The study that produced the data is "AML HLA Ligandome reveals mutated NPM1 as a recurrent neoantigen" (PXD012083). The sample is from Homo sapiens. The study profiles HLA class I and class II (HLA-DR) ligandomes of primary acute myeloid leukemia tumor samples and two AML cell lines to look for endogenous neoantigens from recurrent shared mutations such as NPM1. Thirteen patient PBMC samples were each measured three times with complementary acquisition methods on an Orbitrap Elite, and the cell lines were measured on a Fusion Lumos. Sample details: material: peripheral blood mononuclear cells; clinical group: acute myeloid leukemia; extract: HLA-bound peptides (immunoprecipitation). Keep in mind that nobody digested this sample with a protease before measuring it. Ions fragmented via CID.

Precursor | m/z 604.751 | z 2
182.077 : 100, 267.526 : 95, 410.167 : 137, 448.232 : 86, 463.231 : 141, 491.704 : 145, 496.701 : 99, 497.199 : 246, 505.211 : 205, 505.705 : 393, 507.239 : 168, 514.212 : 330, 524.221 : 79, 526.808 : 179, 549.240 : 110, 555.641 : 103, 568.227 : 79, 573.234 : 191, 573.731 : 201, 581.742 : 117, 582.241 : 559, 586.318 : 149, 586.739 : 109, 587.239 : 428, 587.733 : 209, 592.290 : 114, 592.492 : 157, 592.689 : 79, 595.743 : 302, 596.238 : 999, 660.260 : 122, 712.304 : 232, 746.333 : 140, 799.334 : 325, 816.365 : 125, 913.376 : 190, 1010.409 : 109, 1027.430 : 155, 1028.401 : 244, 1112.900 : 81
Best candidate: GGYDRYSGGNY (0.99)
Molecular formula: C52H69N15O19 | Intensity explained: 50% | Cleavages seen: 6 of 10 | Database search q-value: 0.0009 | Protein: RNA-binding protein 3 (RBM3, P98179) | Measured neutral mass: 1207.487 Da
Identified fragments: 410.17 (y4); 497.20 (y5); 505.21 (b10-H2O++); 505.71 (b10-NH3++); 514.21 (b10++); 549.24 (b5); 595.74 (precursor-H2O++); 596.24 (precursor-NH3++); 660.26 (y6); 712.30 (b6); 799.33 (b7); 816.37 (y7); 913.38 (b9); 1010.41 (b10-NH3); 1027.43 (b10)